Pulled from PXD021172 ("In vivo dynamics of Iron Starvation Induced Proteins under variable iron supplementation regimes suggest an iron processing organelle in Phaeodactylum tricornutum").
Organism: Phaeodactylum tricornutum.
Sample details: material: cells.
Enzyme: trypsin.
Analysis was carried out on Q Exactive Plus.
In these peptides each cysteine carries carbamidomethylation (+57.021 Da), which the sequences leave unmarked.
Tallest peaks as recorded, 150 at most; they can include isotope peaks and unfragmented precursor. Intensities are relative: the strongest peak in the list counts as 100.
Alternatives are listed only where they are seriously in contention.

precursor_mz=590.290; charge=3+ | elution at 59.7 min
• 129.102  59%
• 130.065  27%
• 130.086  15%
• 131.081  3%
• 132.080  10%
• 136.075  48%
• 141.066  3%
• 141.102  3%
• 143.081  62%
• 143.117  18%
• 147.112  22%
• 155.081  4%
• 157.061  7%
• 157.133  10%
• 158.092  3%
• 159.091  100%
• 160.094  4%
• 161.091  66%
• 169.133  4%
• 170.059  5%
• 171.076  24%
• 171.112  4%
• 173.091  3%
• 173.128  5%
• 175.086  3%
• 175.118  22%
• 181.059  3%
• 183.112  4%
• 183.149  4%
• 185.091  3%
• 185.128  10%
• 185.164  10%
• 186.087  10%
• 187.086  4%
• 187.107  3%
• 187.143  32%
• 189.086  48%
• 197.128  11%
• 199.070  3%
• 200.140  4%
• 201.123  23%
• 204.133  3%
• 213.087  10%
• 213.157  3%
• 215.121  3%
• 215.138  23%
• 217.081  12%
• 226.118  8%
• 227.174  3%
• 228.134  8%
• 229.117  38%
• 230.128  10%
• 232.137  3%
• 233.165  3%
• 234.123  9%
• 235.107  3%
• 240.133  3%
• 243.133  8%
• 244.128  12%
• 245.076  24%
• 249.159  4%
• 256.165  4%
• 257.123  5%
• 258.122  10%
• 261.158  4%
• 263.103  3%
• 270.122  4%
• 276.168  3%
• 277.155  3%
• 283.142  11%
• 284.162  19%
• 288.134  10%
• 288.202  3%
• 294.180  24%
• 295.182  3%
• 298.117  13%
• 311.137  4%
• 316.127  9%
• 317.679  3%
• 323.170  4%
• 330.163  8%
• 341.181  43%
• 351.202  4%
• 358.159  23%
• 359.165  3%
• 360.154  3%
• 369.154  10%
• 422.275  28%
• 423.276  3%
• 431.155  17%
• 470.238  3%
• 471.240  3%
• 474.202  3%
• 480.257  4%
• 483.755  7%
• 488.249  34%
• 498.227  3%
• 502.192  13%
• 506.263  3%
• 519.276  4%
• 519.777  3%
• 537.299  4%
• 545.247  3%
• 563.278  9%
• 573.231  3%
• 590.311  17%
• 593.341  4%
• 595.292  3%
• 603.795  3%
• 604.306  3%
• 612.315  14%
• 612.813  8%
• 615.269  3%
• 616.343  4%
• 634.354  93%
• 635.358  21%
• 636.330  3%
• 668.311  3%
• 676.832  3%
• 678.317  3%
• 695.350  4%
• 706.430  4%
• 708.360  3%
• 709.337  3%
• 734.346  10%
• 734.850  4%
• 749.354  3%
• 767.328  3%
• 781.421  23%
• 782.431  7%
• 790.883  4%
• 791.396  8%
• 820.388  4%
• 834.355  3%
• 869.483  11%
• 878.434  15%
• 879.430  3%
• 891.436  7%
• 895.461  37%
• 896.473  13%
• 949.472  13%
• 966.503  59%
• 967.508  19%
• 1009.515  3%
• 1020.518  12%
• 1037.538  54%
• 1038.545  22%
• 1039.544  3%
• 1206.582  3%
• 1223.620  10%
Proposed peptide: STLDEWAANFPDKFK, firm, 99%
Mods: none | Molecular formula: C82H117N19O25 | Matched intensity: 74% | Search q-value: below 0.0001
Peak annotations:
  147.112 y(1)
  294.180 y(2)
  422.275 y(3)
  537.299 y(4)
  634.354 y(5)
  317.679 y(5)^2
  781.421 y(6)
  895.461 y(7)
  966.503 y(8)
  483.755 y(8)^2
  1037.538 y(9)
  519.276 y(9)^2
  1223.620 y(10)
  612.315 y(10)^2
  676.832 y(11)^2
  734.346 y(12)^2
  790.883 y(13)^2
  189.086 b(2)
  129.102 y(1)-H2O
  130.086 y(1)-NH3
  276.168 y(2)-H2O
  277.155 y(2)-NH3
  616.343 y(5)-H2O
  878.434 y(7)-NH3
  949.472 y(8)-NH3
  1020.518 y(9)-NH3
  1206.582 y(10)-NH3
  603.795 y(10)-NH3^2
  171.076 b(2)-H2O
  284.162 b(3)-H2O
  161.091 a(2)
  143.081 AA internal
  158.092 AN-CO internal
  185.091 PD-CO internal
  186.087 AN internal
  187.143 TL-CO internal
  197.128 TL-H2O internal
  201.123 LD-CO internal
  213.087 PD internal
  215.138 TL internal
  217.081 DE-CO internal
  229.117 LD internal
  230.128 WA-CO internal
  244.128 DK internal
  245.076 DE internal
  257.123 AAN internal
  258.122 WA internal
  288.134 EW-CO internal
  298.117 EW-H2O internal
  316.127 EW internal
  330.163 TLD internal
  341.181 PDK internal
  358.159 LDE internal
  360.154 FPD internal
  431.155 DEW internal
  488.249 FPDK internal
  502.192 DEWA internal
  159.091 immonium W
  160.094 immonium W+i
  295.182 y(2)+i
  359.165 LDE internal+i
  423.276 y(3)+i
  519.777 y(9)^2+i
  612.813 y(10)^2+i
  635.358 y(5)+i
  734.850 y(12)^2+i
  782.431 y(6)+i
  879.430 y(7)-NH3+i
  967.508 y(8)+i
  1038.545 y(9)+i
  1039.544 y(9)+2i